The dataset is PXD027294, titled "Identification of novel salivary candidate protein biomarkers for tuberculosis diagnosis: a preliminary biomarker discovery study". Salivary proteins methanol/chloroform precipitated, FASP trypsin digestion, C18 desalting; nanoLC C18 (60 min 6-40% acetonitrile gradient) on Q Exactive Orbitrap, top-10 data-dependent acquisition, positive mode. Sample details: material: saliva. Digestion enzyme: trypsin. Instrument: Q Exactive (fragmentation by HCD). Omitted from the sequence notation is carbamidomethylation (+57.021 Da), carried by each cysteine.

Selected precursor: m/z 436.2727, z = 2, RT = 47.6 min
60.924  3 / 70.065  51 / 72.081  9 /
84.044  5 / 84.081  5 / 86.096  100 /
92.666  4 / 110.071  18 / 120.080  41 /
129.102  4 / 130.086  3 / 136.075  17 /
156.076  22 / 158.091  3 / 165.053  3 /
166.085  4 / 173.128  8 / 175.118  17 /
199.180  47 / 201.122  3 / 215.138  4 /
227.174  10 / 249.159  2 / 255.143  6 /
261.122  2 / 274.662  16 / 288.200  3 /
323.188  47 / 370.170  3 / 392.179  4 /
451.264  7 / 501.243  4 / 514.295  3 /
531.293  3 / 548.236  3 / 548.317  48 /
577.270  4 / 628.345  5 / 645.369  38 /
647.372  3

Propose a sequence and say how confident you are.
LLPPYLR
Match confidence: secure
Alternatives: none

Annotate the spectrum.
70.065: imm P, 86.096: imm L/I, 136.075: imm Y, 158.091: y1-NH3, 175.118: y1, 199.180: a2, 227.174: b2, 261.122: int PY, 274.662: y4++, 288.200: y2, 323.188: y5++, 451.264: y3, 531.293: y4-NH3, 548.317: y4, 628.345: y5-NH3, 645.369: y5

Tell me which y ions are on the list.
y1, y2, y3, y4 and y5.

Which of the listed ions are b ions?
b2.

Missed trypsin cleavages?
It has none.

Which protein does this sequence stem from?
Nicotinamide phosphoribosyltransferase (NAMPT, P43490), residues 343 to 349.